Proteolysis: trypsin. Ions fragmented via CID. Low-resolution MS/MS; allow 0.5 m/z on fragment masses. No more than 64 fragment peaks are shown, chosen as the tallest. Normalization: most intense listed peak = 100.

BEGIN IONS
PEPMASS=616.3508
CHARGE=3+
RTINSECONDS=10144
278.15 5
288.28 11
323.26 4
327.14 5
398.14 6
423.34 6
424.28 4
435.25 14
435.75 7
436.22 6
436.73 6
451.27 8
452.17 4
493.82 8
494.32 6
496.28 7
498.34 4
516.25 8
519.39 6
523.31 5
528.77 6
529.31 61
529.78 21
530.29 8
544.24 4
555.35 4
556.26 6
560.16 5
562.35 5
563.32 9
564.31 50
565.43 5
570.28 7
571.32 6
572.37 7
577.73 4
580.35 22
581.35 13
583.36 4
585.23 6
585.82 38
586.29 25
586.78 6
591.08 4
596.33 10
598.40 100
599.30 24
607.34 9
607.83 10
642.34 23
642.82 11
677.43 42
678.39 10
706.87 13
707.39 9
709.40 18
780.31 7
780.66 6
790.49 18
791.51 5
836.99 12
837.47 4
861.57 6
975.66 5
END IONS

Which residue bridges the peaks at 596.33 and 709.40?
The interval measures 113.07 and matches leucine or isoleucine (L/I), residue mass 113.08.

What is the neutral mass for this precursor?
1846.031 Da [(m/z − 1.00728) × 3].

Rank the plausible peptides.
(+304.21)-GAYIYNALIEFIR (0.99)

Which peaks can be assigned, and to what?
529.31 b7²⁺, 564.31 y4, 677.43 y5, 585.82 b8²⁺, 642.34 b9²⁺, 709.40 b4, 790.49 y6, 435.25 y3, 706.87 b10²⁺, 836.99 b12²⁺, 288.28 y2, 596.33 b3, 678.39 y5 M+1, 493.82 b6²⁺, 861.57 y7, 975.66 y8, 791.51 y6 M+1, 565.43 y4 M+1

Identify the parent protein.
Threonine--tRNA ligase 1, cytoplasmic (TARS1, P26639), residues 349 to 361.

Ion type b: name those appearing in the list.
b3, b4, b6, b7, b8, b9, b10 and b12.